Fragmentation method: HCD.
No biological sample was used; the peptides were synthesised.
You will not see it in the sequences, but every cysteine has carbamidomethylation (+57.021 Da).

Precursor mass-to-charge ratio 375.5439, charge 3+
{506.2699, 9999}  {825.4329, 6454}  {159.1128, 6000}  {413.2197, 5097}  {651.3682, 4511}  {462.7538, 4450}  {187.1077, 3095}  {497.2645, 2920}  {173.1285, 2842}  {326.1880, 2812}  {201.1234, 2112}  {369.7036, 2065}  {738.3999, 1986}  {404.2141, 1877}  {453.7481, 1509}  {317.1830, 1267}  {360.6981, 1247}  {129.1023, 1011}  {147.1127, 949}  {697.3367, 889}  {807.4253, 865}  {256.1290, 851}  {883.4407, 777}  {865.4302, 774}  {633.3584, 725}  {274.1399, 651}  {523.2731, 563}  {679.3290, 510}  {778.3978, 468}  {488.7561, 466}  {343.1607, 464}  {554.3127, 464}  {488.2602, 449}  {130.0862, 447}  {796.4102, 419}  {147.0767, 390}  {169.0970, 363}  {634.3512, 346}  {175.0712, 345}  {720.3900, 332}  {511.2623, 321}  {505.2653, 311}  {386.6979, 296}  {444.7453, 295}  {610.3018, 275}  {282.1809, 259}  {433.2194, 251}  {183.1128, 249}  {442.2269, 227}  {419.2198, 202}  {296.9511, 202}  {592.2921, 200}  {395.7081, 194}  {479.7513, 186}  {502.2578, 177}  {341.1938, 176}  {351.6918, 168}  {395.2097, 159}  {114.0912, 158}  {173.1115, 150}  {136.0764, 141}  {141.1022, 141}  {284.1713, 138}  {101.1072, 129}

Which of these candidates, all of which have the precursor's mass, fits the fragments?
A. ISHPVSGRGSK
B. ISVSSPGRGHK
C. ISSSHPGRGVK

Result: B, ISVSSPGRGHK. Count of matched b and y ions: 4 for A, 13 for B and 4 for C.

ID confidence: confident
Peak assignments:
ion	m/z
K immonium	101.1072
y1-H2O	129.1023
y1-NH3	130.0862
internal SS-CO	147.0767
y1	147.1127
internal SV-CO	159.1128
internal SV-H2O	169.0970
a2	173.1285
internal SS	175.0712
b2-H2O	183.1128
internal SV	187.1077
b2	201.1234
internal SVS-H2O	256.1290
internal SVS	274.1399
b3-H2O	282.1809
y2	284.1713
y6^2+	326.1880
y3	341.1938
y7-H2O^2+	360.6981
y7^2+	369.7036
y8-H2O^2+	404.2141
y8^2+	413.2197
y9-H2O^2+	453.7481
y9^2+	462.7538
y10-H2O^2+	497.2645
internal PGRGH	505.2653
y10^2+	506.2699
y5	554.3127
y6	651.3682
y7-H2O	720.3900
y7	738.3999
y8-H2O	807.4253
y8	825.4329